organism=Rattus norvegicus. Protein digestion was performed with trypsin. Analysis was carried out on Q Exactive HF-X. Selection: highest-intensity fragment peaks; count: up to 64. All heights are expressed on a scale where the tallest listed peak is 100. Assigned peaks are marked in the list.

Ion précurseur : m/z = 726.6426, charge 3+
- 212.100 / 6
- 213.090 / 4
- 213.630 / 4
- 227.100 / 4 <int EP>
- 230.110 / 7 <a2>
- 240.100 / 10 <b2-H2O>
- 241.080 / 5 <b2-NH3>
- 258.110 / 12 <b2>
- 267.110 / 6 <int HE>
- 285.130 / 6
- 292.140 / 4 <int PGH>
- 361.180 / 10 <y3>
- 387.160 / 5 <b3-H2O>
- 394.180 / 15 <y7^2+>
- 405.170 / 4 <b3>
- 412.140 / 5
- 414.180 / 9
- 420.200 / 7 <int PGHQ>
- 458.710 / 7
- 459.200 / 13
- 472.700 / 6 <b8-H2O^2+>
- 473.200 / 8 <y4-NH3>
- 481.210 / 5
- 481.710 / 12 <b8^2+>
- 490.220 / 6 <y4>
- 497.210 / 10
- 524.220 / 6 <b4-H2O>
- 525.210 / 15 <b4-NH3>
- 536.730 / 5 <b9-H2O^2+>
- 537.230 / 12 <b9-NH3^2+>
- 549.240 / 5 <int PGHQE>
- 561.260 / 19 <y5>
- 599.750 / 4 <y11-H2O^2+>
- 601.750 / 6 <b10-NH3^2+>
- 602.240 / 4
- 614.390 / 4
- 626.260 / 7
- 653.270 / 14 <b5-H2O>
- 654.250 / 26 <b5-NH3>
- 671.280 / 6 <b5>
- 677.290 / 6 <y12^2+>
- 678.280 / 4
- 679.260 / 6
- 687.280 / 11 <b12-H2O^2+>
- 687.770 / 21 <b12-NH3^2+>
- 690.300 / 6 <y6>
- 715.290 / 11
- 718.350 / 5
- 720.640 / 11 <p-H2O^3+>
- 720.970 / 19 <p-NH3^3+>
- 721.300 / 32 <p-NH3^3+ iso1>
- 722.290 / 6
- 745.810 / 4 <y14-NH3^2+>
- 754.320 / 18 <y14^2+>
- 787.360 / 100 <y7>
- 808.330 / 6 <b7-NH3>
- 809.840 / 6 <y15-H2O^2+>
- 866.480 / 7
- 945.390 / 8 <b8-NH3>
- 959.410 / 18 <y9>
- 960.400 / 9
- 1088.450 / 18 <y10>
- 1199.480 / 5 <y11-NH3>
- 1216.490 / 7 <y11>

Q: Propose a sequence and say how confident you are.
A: QEFHEPGHQEGDPEAEADR - secure

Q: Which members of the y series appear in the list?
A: y3, y4, y5, y6, y7, y9, y10, y11, y12 and y14.

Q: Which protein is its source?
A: Golgi integral membrane protein 4 (Golim4, Q5BJK8), residues 485 to 503; it is shared, with other genes numbering 1.